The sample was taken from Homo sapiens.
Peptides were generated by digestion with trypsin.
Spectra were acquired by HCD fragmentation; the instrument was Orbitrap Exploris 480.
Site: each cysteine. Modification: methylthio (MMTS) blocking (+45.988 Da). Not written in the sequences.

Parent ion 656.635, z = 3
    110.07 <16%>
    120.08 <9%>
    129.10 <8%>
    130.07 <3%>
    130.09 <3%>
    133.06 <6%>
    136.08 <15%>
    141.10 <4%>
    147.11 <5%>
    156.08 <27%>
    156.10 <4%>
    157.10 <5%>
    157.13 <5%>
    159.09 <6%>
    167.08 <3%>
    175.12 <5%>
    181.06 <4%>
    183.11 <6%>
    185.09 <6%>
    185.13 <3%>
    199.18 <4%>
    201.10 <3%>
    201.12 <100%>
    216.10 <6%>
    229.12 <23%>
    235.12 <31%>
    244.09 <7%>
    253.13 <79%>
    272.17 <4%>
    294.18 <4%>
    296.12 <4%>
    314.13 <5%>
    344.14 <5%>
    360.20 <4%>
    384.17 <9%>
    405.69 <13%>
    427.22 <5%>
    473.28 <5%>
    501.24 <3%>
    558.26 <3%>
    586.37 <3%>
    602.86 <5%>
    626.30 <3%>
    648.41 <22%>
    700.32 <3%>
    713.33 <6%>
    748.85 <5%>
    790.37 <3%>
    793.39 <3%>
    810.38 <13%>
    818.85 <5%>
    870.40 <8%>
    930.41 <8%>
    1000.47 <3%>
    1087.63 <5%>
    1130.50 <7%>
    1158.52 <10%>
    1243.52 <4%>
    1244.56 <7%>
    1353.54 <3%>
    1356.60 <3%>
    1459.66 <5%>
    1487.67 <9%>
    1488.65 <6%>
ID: DIDQWNRTEPSEIMPH (0.99)
Modifications: none; Chemical formula: C84H126N24O29S; Monoisotopic mass: 1966.8843 Da; Intensity explained: 66%; Bond coverage: 9 of 15; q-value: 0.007; Protein: LINE-1 retrotransposable element ORF2 protein (O00370); Residues: 895-910; Species: Homo sapiens; Observed mass: 1966.883 Da; Cleavage: one end was not made by the enzyme
Annotation: 110.07 Imm-H; 156.08 y1; 157.10 internal-PS-CO; 159.09 Imm-W; 167.08 internal-PS-H2O; 185.09 internal-PS; 201.12 a2; 216.10 internal-DQ-CO; 229.12 b2; 235.12 y2-H2O; 244.09 internal-DQ; 253.13 y2; 296.12 internal-EPS-H2O; 314.13 internal-EPS; 344.14 b3; 384.17 y3; 405.69 y7 2+; 427.22 internal-PSEI; 501.24 internal-NRTE; 558.26 internal-PSEIM; 626.30 y5; 713.33 y6; 748.85 y12 2+; 810.38 y7; 870.40 y14 2+; 1158.52 b9